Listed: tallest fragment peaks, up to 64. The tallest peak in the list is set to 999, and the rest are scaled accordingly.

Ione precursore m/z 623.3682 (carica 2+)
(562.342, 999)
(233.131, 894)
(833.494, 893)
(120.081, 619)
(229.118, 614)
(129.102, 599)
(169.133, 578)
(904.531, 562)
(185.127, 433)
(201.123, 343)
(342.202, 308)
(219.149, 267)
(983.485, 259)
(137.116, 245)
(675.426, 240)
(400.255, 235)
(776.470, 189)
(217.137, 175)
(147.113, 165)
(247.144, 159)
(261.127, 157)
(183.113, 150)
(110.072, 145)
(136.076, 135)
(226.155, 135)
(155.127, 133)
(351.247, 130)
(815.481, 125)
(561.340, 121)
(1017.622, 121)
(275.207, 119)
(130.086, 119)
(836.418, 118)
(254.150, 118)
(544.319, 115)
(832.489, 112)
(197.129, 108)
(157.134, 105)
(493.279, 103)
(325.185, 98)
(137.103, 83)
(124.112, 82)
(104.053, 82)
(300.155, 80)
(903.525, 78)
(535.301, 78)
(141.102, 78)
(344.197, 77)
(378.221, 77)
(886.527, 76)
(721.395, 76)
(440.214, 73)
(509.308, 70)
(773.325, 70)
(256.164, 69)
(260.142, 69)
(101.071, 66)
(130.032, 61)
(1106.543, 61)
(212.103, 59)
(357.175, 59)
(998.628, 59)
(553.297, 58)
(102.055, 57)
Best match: LDLAGTLPGSK[+8.0142]R[+10.0083] 99%
PTMs: a heavy SILAC label on K11 and a heavy SILAC label on R12; Organism: Homo sapiens
Matched peaks: 185.127 (y1), 201.123 (a2), 229.118 (b2), 300.155 (int DLA), 342.202 (b3), 357.175 (int DLAG), 378.221 (int PGSK[+8.0142]), 509.308 (y10++), 553.297 (b6-H2O), 562.342 (y5), 675.426 (y6), 776.470 (y7), 815.481 (y8-H2O), 833.494 (y8), 886.527 (y9-H2O), 904.531 (y9), 1017.622 (y10)

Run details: The sample comes from Homo sapiens. The sample: strain: HEK293T; material: nuclear extract pull-down; extract: mononucleosome pull-down, in-gel digest; bait: H2AK119ub1 mononucleosome and unmodified H2A mononucleosome mixed. Protease: trypsin. MS2 spectra: HCD, acquired on Q Exactive.